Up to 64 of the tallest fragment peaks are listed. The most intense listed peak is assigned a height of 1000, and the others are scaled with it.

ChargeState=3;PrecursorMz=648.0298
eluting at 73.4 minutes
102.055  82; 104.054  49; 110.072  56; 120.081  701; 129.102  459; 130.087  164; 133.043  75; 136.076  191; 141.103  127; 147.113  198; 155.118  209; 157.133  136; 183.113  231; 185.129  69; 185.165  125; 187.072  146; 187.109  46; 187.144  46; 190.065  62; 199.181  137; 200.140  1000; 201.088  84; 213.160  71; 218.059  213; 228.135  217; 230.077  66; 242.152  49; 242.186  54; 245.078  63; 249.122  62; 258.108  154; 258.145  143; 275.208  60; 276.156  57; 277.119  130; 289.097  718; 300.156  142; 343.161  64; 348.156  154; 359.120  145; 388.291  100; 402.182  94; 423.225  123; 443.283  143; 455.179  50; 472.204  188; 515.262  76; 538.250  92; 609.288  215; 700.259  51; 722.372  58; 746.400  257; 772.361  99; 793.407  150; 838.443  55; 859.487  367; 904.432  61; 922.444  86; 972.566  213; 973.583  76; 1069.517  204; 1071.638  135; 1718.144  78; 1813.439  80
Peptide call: C(+57.02)GALLGEAVVILNDELKK
Reliability: 99%
Mass error: +3.6 ppm
Explained intensity: 41%
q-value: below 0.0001
Residues the ladder does not order: C1-G2, G6-A8, N13-E15
Marked peaks: 102.06 (E immonium); 129.10 (y1-H2O); 130.09 (y1-NH3); 133.04 (a1); 147.11 (y1); 190.07 (a2); 218.06 (b2); 242.15 (internal GAL); 258.11 (internal GEA); 275.21 (y2); 289.10 (b3); 300.16 (internal LGE); 343.16 (internal LND); 359.12 (internal NDE); 388.29 (y3); 402.18 (b4); 472.20 (internal LNDE); 515.26 (b5); 746.40 (y6); 772.36 (b8); 859.49 (y7); 972.57 (y8); 1071.64 (y9)
Probable second peptide in the scan: NIFEAIADFEK (2+, m/z 648.83): 228.14 (b2); 276.16 (y2); 423.23 (y3); 538.25 (y4); 609.29 (y5); 722.37 (y6); 793.41 (y7); 922.44 (y8); 1069.52 (y9)

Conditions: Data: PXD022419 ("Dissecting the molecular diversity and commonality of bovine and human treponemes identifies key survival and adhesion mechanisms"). The sample: material: cell pellet. The protein sample was treated with trypsin for digestion. Recorded on Q Exactive.